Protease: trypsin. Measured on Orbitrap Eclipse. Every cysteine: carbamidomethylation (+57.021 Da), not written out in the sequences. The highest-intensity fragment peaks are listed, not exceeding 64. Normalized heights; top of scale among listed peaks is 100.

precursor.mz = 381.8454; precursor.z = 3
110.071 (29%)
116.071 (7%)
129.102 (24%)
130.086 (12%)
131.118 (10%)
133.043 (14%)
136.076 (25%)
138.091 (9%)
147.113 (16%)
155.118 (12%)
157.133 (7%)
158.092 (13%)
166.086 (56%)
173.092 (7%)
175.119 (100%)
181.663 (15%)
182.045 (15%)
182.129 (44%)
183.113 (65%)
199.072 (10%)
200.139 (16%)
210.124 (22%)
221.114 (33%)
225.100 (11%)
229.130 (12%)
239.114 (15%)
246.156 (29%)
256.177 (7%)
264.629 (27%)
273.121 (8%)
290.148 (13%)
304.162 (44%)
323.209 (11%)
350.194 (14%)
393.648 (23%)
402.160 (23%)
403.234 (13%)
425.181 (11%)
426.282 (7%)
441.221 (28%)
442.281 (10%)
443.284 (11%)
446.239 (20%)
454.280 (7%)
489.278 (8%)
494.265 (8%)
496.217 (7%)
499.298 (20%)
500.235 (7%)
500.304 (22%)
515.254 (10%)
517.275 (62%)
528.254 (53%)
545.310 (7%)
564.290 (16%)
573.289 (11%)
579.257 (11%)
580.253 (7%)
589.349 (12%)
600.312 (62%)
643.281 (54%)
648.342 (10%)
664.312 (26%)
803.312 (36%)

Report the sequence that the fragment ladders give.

For the precursor at m/z 381.8454 in charge state 3+, the neutral mass is 1142.514 Da.

y ladder, starting at 19.018 for water plus a proton, read from the C-terminus:
y1 175.119: +156.101 = R
y2 304.162: +129.043 = E
y3 441.221: +137.059 = H
y4 528.254: +87.033 = S
y5 643.281: +115.027 = D
y6 803.312: +160.031 = C(+57.02)
Going from the last y ion to the whole peptide (MH+): 340.21 = residues left unassigned

Combined: [340.21 Da]CDSHER. These steps give only the mass of each gap.

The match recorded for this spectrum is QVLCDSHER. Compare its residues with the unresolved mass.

QVL accounts for the 340.21 gap (calc. 340.211).
Total: 1142.514 Da calculated, 1142.514 Da from the precursor.

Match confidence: 99%
Fragment ions: immonium H = 110.071, immonium C(cam) = 133.043, y1-NH3 = 158.092, y1 = 175.119, a2 = 200.139, b2-H2O = 210.124, y3 2+ = 221.114, y4 2+ = 264.629, y2 = 304.162, b3-H2O = 323.209, y6-NH3 2+ = 393.648, y6 2+ = 402.160, y3 = 441.221, y4 = 528.254, y5 = 643.281, y6 = 803.312